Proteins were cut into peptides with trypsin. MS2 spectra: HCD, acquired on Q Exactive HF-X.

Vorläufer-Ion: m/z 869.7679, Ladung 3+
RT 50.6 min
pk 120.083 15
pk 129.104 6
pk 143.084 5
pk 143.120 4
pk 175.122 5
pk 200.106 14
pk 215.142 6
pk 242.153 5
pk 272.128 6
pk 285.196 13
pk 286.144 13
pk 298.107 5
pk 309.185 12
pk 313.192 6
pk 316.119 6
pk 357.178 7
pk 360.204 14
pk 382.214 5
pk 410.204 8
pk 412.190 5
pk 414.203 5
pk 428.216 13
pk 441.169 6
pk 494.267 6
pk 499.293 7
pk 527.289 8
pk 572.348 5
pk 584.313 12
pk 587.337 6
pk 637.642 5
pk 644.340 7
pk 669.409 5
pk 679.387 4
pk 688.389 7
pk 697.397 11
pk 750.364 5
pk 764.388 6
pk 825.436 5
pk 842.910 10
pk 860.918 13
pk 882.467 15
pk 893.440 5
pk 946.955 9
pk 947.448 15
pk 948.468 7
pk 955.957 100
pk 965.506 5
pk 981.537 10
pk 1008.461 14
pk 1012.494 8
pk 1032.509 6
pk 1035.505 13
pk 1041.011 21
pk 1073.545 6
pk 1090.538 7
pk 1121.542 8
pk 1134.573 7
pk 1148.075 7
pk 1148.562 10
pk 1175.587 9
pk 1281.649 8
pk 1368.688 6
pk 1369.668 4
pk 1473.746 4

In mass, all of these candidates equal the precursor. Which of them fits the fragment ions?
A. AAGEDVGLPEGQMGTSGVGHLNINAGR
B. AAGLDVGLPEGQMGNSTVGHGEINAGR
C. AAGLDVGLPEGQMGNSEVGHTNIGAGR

The answer is C.

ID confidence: 99%
Fragment annotation: 175.122 (y(1)) | 360.204 (y(4)) | 587.337 (y(6)) | 688.389 (y(7)) | 825.436 (y(8)) | 882.467 (y(9)) | 981.537 (y(10)) | 1368.688 (y(14)) | 750.364 (y(15)^2) | 842.910 (y(17)^2) | 955.957 (y(19)^2) | 1012.494 (y(20)^2) | 1041.011 (y(21)^2) | 1090.538 (y(22)^2) | 1148.075 (y(23)^2) | 143.084 (b(2)) | 200.106 (b(3)) | 313.192 (b(4)) | 428.216 (b(5)) | 527.289 (b(6)) | 584.313 (b(7)) | 697.397 (b(8)) | 946.955 (y(19)-H2O^2) | 947.448 (y(19)-NH3^2) | 1032.509 (y(21)-NH3^2) | 410.204 (b(5)-H2O) | 679.387 (b(8)-H2O) | 285.196 (a(4)) | 499.293 (a(6)) | 242.153 (int AGL) | 272.128 (int DVG) | 286.144 (int GLD) | 412.190 (int PEGQ)
Likely interfering peptide: EADFNTAQEKPAALIDESLDNSTK, 3+, precursor 869.77. Ions: 316.119 (b(3)) | 764.388 (y(7)) | 893.440 (y(8)) | 1008.461 (y(9)) | 1121.542 (y(10))